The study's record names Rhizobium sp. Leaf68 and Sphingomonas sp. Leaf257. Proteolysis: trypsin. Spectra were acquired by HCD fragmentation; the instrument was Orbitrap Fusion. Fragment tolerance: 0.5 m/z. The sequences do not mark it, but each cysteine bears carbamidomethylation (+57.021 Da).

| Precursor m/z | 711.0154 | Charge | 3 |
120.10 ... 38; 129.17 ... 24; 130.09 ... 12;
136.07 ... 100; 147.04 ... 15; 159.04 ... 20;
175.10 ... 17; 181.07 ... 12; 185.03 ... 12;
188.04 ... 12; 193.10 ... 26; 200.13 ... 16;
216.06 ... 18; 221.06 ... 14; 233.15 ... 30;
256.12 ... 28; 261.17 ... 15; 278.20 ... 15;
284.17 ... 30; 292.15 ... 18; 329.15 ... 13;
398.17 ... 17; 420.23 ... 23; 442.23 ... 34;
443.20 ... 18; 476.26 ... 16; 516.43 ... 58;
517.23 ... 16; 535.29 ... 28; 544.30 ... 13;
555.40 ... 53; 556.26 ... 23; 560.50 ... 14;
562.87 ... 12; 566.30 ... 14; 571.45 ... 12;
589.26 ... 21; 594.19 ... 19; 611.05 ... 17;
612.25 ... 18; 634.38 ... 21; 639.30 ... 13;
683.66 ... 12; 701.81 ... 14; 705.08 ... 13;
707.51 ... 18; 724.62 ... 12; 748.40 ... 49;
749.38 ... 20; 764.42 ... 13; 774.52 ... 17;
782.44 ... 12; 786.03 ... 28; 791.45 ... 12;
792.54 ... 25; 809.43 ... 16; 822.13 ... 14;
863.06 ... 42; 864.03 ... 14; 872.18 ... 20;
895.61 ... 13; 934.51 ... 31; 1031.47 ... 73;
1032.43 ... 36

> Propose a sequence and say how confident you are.
1) IFTNLYGYQPWNVDAAMK 99%

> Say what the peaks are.
Y immonium 136.07, y9 1031.47, y9++ 516.43, y7 748.40, F immonium 120.10, y9 iso1 1032.43, y8 934.51, a2 233.15, y5 535.29, y1-H2O 129.17, y4 420.23, y6 634.38, W immonium 159.04, y3++ 175.10, b7 809.43, b4 476.26, b2 261.17, y1 147.04, y2 278.20, parent-H2O+++ 705.08, y10-H2O++ or b5-H2O 571.45, b7-H2O 791.45

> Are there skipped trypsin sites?
Zero.

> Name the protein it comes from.
NADH-quinone oxidoreductase subunit F (NS258_06745, A0A147J212, Sphingomonas sanguinis), residues 8 to 25 (not unique: other genes encoding it, 2).